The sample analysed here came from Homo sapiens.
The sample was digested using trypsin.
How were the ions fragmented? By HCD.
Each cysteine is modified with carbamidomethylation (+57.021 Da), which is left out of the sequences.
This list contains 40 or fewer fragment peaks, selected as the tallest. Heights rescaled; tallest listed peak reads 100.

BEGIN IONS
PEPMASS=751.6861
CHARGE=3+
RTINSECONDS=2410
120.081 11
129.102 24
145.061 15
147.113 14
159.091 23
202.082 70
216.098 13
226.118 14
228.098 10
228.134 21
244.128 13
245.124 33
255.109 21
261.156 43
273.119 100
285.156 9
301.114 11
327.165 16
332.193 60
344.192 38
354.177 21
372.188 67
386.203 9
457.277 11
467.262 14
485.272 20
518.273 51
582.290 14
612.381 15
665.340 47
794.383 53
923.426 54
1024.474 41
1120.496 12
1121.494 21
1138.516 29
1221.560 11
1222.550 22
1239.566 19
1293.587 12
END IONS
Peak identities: 147.113 = y1, 261.156 = y2, 332.193 = y3, 518.273 = y4, 665.340 = y5, 794.383 = y6, 923.426 = y7, 1024.474 = y8, 1138.516 = y9, 1239.566 = y10, 145.061 = b2, 202.082 = b3, 273.119 = b4, 372.188 = b5, 485.272 = b6, 129.102 = y1-H2O, 244.128 = y2-NH3, 1120.496 = y9-H2O, 1121.494 = y9-NH3, 1221.560 = y10-H2O, 255.109 = b4-H2O, 354.177 = b5-H2O, 467.262 = b6-H2O, 582.290 = b7-NH3, 245.124 = a4, 344.192 = a5, 457.277 = a6, 216.098 = internal TN, 228.134 = internal LN, 285.156 = internal LNG, 301.114 = internal NGE, 120.081 = immonium F, 159.091 = immonium W
Potential peptides:
- SGGAVLNGEGTATNTEEFWANK (confidence 0.99)
PTMs: none; Formula: C96H145N27O36; Monoisotopic mass: 2252.0346 Da; Precursor error: +0.8 ppm; From protein: Dystonin (DST, Q03001); Neutral mass: 2252.036 Da